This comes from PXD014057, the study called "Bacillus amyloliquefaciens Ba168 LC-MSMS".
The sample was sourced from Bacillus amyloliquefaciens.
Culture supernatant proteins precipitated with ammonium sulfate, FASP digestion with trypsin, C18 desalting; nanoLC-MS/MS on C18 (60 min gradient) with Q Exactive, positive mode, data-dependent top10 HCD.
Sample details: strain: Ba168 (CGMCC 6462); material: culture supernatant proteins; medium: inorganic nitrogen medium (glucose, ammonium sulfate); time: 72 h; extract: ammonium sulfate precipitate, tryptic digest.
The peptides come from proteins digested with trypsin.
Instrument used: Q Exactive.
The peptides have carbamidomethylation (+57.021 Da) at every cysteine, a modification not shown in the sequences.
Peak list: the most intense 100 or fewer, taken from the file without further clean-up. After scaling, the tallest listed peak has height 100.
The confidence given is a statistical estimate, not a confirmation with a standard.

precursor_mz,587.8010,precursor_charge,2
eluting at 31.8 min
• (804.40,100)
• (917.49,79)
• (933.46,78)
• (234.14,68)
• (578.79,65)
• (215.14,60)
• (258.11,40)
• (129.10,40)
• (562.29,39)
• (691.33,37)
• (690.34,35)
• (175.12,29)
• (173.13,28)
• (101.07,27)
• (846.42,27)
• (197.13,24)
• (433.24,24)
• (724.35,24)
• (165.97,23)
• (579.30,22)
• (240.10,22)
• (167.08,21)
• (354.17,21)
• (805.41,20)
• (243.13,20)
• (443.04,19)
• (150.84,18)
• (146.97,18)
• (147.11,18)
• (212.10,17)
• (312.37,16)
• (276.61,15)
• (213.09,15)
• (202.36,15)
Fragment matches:
a1: 101.07
y1-H2O: 129.10
y1: 147.11
int EI-CO: 215.14
y2: 234.14
b2-H2O: 240.10
int EI: 243.13
b2: 258.11
b3-NH3: 354.17
y4: 433.24
y5: 562.29
p-H2O++: 578.79
p-H2O++ isotope: 579.30
y6: 691.33
b6-H2O: 724.35
y7: 804.40
y7 isotope: 805.41
y8: 917.49
Proposed sequence: QEILEEAQSK, 99%
Formula: C49H83N13O20; Share of listed intensity explained: 64%; Cleavages seen: 7 of 9; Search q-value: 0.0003; Protein: DNA-directed RNA polymerase subunit beta' (rpoC, A0AAP3YIJ0); Protein positions: 670-679; Order not shown by the fragments: Q1-E2, A7-Q8